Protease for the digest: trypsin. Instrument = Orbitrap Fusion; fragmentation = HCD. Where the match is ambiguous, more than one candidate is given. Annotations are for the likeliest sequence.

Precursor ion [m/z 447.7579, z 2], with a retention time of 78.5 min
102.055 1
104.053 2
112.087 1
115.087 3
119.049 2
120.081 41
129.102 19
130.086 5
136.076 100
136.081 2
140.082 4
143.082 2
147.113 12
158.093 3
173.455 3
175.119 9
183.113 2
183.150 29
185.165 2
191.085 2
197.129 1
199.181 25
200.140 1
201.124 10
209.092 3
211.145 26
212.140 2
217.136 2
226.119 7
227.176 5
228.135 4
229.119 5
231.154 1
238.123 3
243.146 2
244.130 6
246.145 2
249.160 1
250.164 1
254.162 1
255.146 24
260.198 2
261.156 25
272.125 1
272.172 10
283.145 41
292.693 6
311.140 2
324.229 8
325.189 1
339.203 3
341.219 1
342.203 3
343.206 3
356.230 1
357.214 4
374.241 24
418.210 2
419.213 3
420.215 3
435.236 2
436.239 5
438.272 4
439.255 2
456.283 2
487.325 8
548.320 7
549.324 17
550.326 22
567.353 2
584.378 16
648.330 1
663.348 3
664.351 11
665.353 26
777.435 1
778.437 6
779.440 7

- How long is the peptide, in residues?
  7 residues long.

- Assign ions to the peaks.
  y1 = 147.113, y2 = 261.156, y3 = 374.241, y4 = 487.325, y5 = 584.378, y5++ = 292.693, b2 = 311.140, y1-H2O = 129.102, y1-NH3 = 130.086, y2-H2O = 243.146, y2-NH3 = 244.130, y3-H2O = 356.230, y3-NH3 = 357.214, y5-NH3 = 567.353, a2 = 283.145, int. PI-CO = 183.150, int. IL-CO = 199.181, int. LN-CO = 200.140, int. PI = 211.145, int. IL = 227.176, int. LN = 228.135, int. PIL = 324.229, int. ILN = 341.219, int. PILN = 438.272, F immonium = 120.081, Y immonium = 136.076

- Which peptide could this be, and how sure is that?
  YFPILNK
Posterior probability: 0.99

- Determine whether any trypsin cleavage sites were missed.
  No.

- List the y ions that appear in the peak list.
  y1, y2, y3, y4 and y5.